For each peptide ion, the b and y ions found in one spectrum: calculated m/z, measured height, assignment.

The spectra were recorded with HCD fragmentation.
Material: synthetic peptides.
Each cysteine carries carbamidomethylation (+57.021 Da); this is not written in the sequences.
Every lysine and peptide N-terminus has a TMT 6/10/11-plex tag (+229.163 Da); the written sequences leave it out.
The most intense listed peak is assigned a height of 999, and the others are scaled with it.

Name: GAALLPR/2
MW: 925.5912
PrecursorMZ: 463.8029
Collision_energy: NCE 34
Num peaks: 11
175.119 559 y1
272.172 240 y2
287.192 70 b1
358.229 100 b2
385.256 30 y3
429.266 410 b3
498.340 50 y4
542.350 999 b4
569.377 60 y5
640.414 40 y6
655.434 599 b5

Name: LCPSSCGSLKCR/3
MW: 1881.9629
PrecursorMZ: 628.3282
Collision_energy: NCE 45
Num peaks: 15
175.119 999 y1
335.150 100 y2
343.254 649 b1
503.285 609 b2
642.324 50 y9^2
687.370 130 b4
690.850 130 y10^2
770.865 50 y11^2
774.402 100 b5
949.545 100 y6
991.454 70 b7
1109.576 80 y7
1196.608 80 y8
1283.640 70 y9
1380.693 130 y10

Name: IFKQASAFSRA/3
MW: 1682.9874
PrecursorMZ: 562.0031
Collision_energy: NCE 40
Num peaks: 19
246.156 70 y2
333.188 130 y3
343.254 879 b1
424.294 380 b3^2
480.257 170 y4
488.323 529 b4^2
490.323 240 b2
523.842 450 b5^2
551.294 130 y5
567.358 999 b6^2
597.843 250 y9^2
602.876 959 b7^2
638.326 380 y6
671.377 669 y10^2
676.411 300 b8^2
709.363 240 y7
719.927 240 b9^2
837.421 250 y8
1194.679 50 y9